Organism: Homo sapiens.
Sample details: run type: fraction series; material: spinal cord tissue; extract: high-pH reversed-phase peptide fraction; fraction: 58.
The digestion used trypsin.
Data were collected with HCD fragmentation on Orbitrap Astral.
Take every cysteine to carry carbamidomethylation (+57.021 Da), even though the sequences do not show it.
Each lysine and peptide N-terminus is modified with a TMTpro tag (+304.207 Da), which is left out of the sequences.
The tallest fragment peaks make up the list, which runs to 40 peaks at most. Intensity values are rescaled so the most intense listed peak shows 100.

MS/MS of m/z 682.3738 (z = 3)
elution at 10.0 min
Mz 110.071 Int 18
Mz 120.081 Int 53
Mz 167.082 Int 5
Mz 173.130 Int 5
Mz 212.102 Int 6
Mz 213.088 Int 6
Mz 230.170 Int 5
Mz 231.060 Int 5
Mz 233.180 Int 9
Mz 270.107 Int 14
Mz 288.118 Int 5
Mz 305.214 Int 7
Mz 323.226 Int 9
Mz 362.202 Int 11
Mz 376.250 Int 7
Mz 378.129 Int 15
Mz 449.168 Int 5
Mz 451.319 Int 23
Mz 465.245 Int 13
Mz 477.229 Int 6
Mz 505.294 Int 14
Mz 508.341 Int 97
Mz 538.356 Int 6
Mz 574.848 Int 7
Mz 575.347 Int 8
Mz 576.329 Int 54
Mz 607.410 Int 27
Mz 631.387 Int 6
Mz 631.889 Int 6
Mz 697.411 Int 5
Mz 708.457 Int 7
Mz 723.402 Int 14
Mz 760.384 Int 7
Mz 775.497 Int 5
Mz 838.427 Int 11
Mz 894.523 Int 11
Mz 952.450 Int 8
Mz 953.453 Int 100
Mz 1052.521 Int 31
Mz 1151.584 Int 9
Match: AEAFDDVVGETVGK (99%)
PTMs: only the fixed ones
Precursor error: +1.1 ppm
Bonds covered: 12 of 13
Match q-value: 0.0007
Precursor neutral mass: 2044.100 Da
Peptide ends: one end was not made by the enzyme
Residues the ladder does not order: G9-E10
Fragment annotation:
| m/z | ion |
|---|---|
| 451.319 | y1 |
| 508.341 | y2 |
| 607.410 | y3 |
| 708.457 | y4 |
| 894.523 | y6 |
| 376.250 | b1 |
| 505.294 | b2 |
| 576.329 | b3 |
| 723.402 | b4 |
| 838.427 | b5 |
| 953.453 | b6 |
| 1052.521 | b7 |
| 1151.584 | b8 |
| 231.060 | internal DD |
| 270.107 | internal GET-H2O |
| 288.118 | internal GET |
| 378.129 | internal FDD |
| 449.168 | internal AFDD |
| 120.081 | immonium F |
| 305.214 | tag ion |